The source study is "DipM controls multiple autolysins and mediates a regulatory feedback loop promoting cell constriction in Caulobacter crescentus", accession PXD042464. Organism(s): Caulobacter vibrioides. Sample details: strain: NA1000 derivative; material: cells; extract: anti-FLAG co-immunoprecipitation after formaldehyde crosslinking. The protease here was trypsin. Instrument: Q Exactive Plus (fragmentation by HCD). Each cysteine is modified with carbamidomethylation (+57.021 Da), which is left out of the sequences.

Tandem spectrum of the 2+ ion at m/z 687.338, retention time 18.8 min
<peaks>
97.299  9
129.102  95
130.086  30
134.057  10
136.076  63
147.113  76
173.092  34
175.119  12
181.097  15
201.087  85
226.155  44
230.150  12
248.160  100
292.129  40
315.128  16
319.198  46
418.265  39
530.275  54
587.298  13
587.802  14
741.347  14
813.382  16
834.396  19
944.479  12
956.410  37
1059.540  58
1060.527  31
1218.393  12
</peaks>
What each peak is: y1 = 147.113, y2 = 248.160, y3 = 319.198, y4 = 418.265, y7 = 834.396, y9 = 1059.540, y9++ = 530.275, y10++ = 587.298, b2 = 201.087, b3 = 315.128, b8 = 956.410, y1-H2O = 129.102, y1-NH3 = 130.086, y2-H2O = 230.150, y8-H2O = 944.479, a2 = 173.092, int(PK) = 226.155, y10++ M+1 = 587.802
Peptide call: AENPKDWDVATK
Conf.: 99%
Modifications: none
Formula: C60H92N16O21
Intensity explained: 78%
Bond coverage: 7 of 11
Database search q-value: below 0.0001
Protein's organism: Caulobacter vibrioides
Residues the ladder does not order: A1-E2, P4-K5, D6-D8